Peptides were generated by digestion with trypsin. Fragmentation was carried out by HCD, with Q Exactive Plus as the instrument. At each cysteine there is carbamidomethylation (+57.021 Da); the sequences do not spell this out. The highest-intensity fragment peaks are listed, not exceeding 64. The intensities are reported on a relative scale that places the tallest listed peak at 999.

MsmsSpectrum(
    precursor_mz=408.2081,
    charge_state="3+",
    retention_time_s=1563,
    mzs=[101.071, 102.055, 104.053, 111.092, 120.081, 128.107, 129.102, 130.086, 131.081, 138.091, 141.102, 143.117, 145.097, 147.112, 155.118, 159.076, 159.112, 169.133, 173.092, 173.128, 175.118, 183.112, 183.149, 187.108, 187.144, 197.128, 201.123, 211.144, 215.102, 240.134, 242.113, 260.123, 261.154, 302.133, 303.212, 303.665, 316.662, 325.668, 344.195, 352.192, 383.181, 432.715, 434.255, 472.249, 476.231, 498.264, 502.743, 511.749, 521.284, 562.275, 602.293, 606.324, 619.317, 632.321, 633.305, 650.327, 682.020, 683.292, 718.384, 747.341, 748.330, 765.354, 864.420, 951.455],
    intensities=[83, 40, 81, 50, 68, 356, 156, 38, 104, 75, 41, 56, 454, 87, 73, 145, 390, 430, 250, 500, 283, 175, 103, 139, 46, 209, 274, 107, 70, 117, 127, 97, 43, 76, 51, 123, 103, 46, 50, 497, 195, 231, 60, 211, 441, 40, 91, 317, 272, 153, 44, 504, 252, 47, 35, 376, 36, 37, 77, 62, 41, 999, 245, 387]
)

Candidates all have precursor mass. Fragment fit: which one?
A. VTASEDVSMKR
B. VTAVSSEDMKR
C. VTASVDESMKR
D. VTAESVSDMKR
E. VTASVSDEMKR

C; VTASVDESMKR. In terms of matched b and y ions, the counts are 11 for A, 10 for B, 15 for C, 8 for D and 12 for E.

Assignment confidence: 99%
Matched peaks: 102.06 [immonium E] | 104.05 [immonium M] | 131.08 [int AS-CO] | 145.10 [int TA-CO] | 159.08 [int AS] | 159.11 [int SV-CO] | 173.09 [int TA] | 173.13 [a2] | 175.12 [y1] | 183.11 [b2-H2O] | 187.11 [int SV] | 201.12 [b2] | 215.10 [int VD] | 242.11 [int TAS-H2O] | 260.12 [int TAS] | 302.13 [int SVD] | 303.21 [y2] | 316.66 [y5-H2O++] | 325.67 [y5++] | 383.18 [y6++] | 432.72 [y7++] | 434.26 [y3] | 476.23 [y8++] | 502.74 [y9-H2O++] | 511.75 [y9++] | 521.28 [y4] | 562.28 [y10++] | 632.32 [y5-H2O] | 633.31 [y5-NH3] | 650.33 [y5] | 747.34 [y6-H2O] | 748.33 [y6-NH3] | 765.35 [y6] | 864.42 [y7] | 951.46 [y8]